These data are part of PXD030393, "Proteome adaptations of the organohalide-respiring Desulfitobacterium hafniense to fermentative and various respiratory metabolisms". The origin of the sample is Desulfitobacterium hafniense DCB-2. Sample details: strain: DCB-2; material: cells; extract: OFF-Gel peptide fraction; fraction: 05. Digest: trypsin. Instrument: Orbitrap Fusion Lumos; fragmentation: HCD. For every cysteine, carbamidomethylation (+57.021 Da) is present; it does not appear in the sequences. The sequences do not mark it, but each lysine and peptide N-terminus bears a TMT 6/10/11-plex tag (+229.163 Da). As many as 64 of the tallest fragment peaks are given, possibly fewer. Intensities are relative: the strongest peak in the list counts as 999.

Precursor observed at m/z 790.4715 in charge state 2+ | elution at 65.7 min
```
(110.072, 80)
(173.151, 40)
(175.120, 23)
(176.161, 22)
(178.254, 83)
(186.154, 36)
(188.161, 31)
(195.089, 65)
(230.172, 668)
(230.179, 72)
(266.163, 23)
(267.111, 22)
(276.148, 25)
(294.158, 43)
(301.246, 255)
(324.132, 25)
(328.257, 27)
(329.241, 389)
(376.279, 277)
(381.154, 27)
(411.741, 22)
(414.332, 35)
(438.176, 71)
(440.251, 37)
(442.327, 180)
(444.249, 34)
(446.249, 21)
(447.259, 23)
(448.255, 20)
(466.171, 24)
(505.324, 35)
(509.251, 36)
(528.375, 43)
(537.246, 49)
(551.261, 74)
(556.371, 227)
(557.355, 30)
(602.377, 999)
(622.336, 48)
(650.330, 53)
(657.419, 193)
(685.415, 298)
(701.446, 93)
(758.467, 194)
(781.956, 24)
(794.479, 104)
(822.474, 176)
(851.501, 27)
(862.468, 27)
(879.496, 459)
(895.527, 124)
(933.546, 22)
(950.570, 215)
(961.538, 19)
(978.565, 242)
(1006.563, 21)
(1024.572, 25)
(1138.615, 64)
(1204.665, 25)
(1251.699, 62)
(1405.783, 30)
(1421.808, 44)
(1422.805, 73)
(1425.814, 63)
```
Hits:
- VINEHGVPEK: confident
Mods: only the fixed ones; Chemical formula: C65[13C]8H120N16[15N]2O20; Calculated monoisotopic mass: 1578.9135 Da; Error: +9.4 ppm; Protein's organism: Desulfitobacterium hafniense; Measured neutral mass: 1578.928 Da; Residues whose order the peaks leave open: none
Fragment annotation: 376.279 is y1, 505.324 is y2, 602.377 is y3, 701.446 is y4, 758.467 is y5, 895.527 is y6, 1024.572 is y7, 1138.615 is y8, 1251.699 is y9, 329.241 is b1, 442.327 is b2, 556.371 is b3, 685.415 is b4, 822.474 is b5, 411.741 is b5++, 879.496 is b6, 440.251 is b6++, 978.565 is b7, 1204.665 is b9, 1006.563 is y7-H2O, 862.468 is b6-NH3, 961.538 is b7-NH3, 301.246 is a1, 414.332 is a2, 528.375 is a3, 657.419 is a4, 794.479 is a5, 851.501 is a6, 950.570 is a7, 781.956 is parent-NH3++, 195.089 is int HG, 267.111 is int EH, 294.158 is int HGV, 324.132 is int EHG, 381.154 is int NEH, 438.176 is int NEHG, 110.072 is H immonium, 230.172 is tag ion